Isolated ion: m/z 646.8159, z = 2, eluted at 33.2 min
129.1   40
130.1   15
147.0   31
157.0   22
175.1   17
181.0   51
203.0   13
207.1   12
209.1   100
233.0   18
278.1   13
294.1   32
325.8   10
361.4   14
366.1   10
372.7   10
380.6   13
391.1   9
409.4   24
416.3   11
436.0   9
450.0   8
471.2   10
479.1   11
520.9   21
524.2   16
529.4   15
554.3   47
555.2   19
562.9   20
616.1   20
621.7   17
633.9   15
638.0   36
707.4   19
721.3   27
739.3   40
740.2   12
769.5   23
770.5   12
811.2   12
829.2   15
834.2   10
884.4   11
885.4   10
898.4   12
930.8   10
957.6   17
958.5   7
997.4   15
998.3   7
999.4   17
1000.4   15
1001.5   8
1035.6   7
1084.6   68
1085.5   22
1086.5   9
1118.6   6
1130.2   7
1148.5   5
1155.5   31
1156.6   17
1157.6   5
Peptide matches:
* HASLDGASPYFK 99%
Modifications: none; Elemental formula: C59H85N15O18; Calculated mass: 1291.6197 Da; Precursor error: -1.9 ppm; Explained intensity: 58%; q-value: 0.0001; Protein: Voltage-dependent calcium channel beta subunit-associated regulatory protein (Cbarp, Q66L44); Location: 288-299; Observed mass: 1291.617 Da; Order not shown by the fragments: G6-S8, P9-Y10
Peak labels:
  129.1 y1-H2O
  147.0 y1
  181.0 a2
  209.1 b2
  278.1 b3-H2O
  294.1 y2
  391.1 b4-H2O
  524.2 b5
  554.3 y4
  555.2 y4 M+1
  638.0 prec-H2O(2+)
  721.3 b8-H2O
  739.3 b8
  740.2 b8 M+1
  769.5 y7
  770.5 y7 M+1
  884.4 y8
  997.4 y9
  998.3 y9 M+1
  999.4 b10
  1084.6 y10
  1085.5 y10 M+1
  1118.6 a11
  1155.5 y11
  1156.6 y11 M+1

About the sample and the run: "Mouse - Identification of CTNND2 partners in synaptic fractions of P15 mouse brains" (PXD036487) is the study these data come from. Sample species: Mus musculus. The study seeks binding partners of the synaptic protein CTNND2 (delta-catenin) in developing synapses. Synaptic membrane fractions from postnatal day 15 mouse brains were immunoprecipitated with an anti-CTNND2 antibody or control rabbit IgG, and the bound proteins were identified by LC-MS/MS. The sample: strain: Swiss; material: brain synaptic membrane fraction; time: postnatal day 15. The digestion used trypsin. MS instrument: Orbitrap Fusion | fragmentation: HCD. Fragment masses are of low resolution, good to about 0.5 m/z.